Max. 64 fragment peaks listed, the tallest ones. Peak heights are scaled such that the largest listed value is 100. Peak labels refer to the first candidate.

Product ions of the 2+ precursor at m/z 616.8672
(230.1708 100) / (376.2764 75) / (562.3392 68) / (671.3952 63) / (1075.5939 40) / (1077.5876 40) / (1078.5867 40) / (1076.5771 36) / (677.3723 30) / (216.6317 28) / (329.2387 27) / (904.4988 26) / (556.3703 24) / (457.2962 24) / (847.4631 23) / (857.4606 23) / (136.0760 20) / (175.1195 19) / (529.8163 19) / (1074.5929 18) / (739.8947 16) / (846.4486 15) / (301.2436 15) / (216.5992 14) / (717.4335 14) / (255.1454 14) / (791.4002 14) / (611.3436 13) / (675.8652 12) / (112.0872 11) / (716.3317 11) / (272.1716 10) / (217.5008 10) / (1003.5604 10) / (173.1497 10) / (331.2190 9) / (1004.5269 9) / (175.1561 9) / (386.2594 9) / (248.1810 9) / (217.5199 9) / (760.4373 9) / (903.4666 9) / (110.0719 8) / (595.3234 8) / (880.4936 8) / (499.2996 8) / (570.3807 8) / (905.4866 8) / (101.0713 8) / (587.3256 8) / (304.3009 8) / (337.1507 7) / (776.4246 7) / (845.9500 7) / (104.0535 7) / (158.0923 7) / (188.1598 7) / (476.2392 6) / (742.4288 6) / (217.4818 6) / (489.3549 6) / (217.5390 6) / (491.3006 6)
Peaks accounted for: y1 (376.2764) | y2 (491.3006) | y3 (562.3392) | y4 (677.3723) | y5 (776.4246) | y6 (847.4631) | y7 (904.4988) | b1 (329.2387) | b2 (386.2594) | b3 (457.2962) | b4 (556.3703) | b5 (671.3952) | b6 (742.4288) | b7 (857.4606) | a1 (301.2436) | cleaved tag (230.1708)
Shortlist: {"(tmt)-VGAVN(deam)ADK(tmt)": "99%"}
Modified residues: a TMT 6/10/11-plex tag on the N-terminus, deamidation on N5 and a TMT 6/10/11-plex tag on K8
Calculated mass: 1231.7178 Da
Mass error: +1.7 ppm
Matched intensity: 46%
Backbone bonds with an ion: 7 of 7
Protein match: Protein disulfide-isomerase A6 (Pdia6, Q63081)
Position in protein: 78-85
Protein's organism: Rattus norvegicus
Order not fixed by the main ion series: none

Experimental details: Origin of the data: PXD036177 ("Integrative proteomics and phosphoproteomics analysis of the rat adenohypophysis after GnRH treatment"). In terms of species, the sample is from Rattus norvegicus. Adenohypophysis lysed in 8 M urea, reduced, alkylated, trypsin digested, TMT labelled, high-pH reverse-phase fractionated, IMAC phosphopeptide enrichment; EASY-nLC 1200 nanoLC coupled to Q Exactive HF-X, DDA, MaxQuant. Recorded for this sample: material: adenohypophysis; multiplexed conditions: negative control and GnRH (gonadorelin) treated. Digestion: trypsin. Note that fragmentation was by HCD.